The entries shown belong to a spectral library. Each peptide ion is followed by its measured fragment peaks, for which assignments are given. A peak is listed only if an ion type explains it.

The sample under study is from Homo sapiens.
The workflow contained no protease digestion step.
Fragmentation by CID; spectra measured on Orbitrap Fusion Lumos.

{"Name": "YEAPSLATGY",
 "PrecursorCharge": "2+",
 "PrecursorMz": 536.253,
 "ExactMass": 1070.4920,
 "ms2": [[182.081, 15, "y(1)"], [239.102, 17, "y(2)"], [265.118, 5, "a(2)"], [293.113, 12, "b(2)"], [340.150, 33, "y(3)"], [364.150, 31, "b(3)"], [393.176, 4, "y(4)-H2O"], [411.187, 100, "y(4)"], [506.260, 8, "y(5)-H2O"], [548.236, 14, "b(5)"], [643.310, 8, "b(6)-H2O"], [661.319, 97, "b(6)"], [690.346, 5, "y(7)-H2O"], [708.356, 32, "y(7)"], [732.356, 38, "b(7)"], [761.383, 9, "y(8)-H2O"], [833.404, 24, "b(8)"], [890.425, 19, "b(9)"]]}
Conf.: secure

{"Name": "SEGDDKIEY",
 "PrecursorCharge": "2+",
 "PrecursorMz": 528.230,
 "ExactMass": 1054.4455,
 "ms2": [[182.081, 25, "y(1)"], [189.087, 10, "a(2)"], [199.071, 7, "b(2)-H2O"], [217.082, 26, "b(2)"], [293.113, 15, "y(2)-H2O"], [437.692, 9, "b(8)²⁺"], [667.328, 6, "y(5)"], [727.323, 7, "b(7)-H2O"], [745.336, 23, "b(7)"], [839.378, 63, "y(7)"], [874.378, 100, "b(8)"]]}
Conf.: secure